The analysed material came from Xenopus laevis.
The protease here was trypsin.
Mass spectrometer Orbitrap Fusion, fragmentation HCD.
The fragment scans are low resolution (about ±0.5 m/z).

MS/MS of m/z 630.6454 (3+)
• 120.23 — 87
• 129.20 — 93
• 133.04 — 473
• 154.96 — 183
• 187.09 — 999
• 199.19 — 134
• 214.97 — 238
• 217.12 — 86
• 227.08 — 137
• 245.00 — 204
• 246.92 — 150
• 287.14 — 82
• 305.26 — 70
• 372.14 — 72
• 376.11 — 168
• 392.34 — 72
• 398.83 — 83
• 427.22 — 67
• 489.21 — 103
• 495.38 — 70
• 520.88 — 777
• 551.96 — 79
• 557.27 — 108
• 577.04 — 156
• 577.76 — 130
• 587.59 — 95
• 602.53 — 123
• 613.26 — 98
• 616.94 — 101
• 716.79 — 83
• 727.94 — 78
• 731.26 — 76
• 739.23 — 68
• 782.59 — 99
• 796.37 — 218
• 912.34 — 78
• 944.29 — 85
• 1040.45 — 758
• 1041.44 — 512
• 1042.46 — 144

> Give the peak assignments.
y3 +NSR 376.11, y4 +I 489.21, y6 +HI 739.23, y7 +G 796.37, y7++ 398.83, y9 +PF 1040.45, y9++ 520.88, y10++ +L 577.76, y12++ +MF 716.79, b2 +DV 214.97, a2 187.09, y2-NH3 or y4++ 245.00, y9 isotope 1041.44

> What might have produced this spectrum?
* DVEDMFLPFGHIINSR (confident, 99%)